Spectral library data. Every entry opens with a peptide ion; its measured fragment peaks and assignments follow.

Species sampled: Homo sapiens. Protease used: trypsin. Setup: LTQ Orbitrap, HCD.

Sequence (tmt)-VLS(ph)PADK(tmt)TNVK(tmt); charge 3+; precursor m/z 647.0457
158.136   1%
173.505   1%
176.160   2%
230.171   12% <intact tag>
301.244   5% <a1>
329.239   8% <b1>
376.276   4% <y1>
442.324   4% <b2>
475.345   1% <y2>
511.344   22% <b3-H3PO4>
523.849   2%
524.350   22% <y5++>
529.355   2%
564.345   1%
576.363   1% <b7-H3PO4++>
581.864   3% <y6++>
589.388   2% <y3>
608.384   6%
614.053   9%
614.387   100% <parent-H3PO4+++>
620.057   5%
620.391   55%
641.042   5% <parent-H2O+++>
656.904   2% <y8-H2O++>
665.407   2%
665.909   38% <y8++>
683.909   1% <b9-H3PO4++>
690.435   2% <y4>
700.419   4% <y9-H3PO4++>
709.423   1%
714.419   1%
742.446   2%
756.961   7% <y10-H3PO4++>
761.954   3%
765.965   1%
770.955   1%
794.461   4% <b6-H3PO4>
806.496   2%
812.474   1%
815.499   1%
833.503   3%
842.013   2%
842.512   25%
851.518   7%
882.498   1%
890.567   1%
891.497   3%
1173.682   2%
Estimated confidence: high